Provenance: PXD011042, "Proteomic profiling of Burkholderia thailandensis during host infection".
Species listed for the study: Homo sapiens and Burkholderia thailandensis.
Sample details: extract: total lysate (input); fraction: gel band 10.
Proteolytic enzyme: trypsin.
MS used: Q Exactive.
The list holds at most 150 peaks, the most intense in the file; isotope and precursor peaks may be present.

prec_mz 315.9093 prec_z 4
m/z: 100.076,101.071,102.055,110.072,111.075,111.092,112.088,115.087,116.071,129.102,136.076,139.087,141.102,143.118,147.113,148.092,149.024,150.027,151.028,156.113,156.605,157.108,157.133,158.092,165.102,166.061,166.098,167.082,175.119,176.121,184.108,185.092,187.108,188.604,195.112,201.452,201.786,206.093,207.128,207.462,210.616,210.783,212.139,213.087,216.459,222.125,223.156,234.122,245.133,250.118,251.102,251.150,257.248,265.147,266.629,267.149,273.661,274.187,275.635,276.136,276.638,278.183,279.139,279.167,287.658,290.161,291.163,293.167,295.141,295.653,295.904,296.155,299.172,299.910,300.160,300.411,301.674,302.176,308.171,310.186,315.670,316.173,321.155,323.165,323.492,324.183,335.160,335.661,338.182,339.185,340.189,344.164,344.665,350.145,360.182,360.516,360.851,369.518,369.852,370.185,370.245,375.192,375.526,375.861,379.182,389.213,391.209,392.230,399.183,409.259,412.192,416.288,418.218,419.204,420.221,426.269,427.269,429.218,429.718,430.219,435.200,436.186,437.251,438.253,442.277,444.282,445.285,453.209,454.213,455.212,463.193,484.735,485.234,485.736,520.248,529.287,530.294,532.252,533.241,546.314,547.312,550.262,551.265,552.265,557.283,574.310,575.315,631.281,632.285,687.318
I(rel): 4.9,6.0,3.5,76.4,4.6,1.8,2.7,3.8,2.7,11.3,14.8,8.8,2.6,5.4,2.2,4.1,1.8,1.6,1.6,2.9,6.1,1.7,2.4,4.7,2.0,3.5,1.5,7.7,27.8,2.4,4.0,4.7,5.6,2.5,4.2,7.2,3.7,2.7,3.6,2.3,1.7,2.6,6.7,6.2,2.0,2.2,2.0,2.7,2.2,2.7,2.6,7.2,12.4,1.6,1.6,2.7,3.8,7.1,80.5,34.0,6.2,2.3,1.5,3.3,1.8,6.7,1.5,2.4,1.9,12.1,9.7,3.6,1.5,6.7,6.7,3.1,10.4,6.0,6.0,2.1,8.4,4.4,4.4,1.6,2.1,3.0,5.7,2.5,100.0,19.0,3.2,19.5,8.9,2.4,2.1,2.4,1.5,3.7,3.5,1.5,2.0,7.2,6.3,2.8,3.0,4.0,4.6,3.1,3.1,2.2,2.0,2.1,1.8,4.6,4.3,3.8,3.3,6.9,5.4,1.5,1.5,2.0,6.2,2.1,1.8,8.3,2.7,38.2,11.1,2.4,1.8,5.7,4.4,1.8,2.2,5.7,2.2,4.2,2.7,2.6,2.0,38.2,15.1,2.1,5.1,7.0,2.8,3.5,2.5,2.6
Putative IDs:
1) M[+15.9949]KQGIHPDYR | 0.99
Chemical formula: C54H85N17O16S
Explained intensity: 63%
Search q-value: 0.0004
From protein: Large ribosomal subunit protein bL31B (rpmE2, Q2SWG5)
Position in protein: 1-10
Protein's organism: Burkholderia thailandensis
Measured neutral mass: 1259.608 Da
Residues whose order the peaks leave open: M1-Q3, G4-I5
Annotated peaks:
175.12,y1
338.18,y2
453.21,y3
550.26,y4
275.64,y4^2
687.32,y5
344.16,y5^2
429.22,y7^2
287.66,b5^2
157.11,y1-18
158.09,y1-17
321.16,y2-17
435.20,y3-18
436.19,y3-17
532.25,y4-18
533.24,y4-17
266.63,y4-18^2
335.16,y5-18^2
484.74,y8-17^2
212.14,b2-64
279.14,b5-17^2
299.91,p-64^4
185.09,int PD-28
213.09,int PD
223.16,int IH-28
251.15,int IH
299.17,int QGI
308.17,int GIH
350.15,int HPD
427.27,int KQGI
101.07,imm. Q
110.07,imm. H
112.09,imm. R-17
136.08,imm. Y
111.08,imm. H isotope
176.12,y1 isotope
276.14,y4^2 isotope
276.64,y4^2 2nd isotope
300.16,p-64^4 isotope
300.41,p-64^4 2nd isotope
335.66,y5-18^2 isotope
339.19,y2 isotope
340.19,y2 2nd isotope
344.67,y5^2 isotope
429.72,y7^2 isotope
430.22,y7^2 2nd isotope
454.21,y3 isotope
455.21,y3 2nd isotope
485.23,y8-17^2 isotope
485.74,y8-17^2 2nd isotope
551.27,y4 isotope
552.27,y4 2nd isotope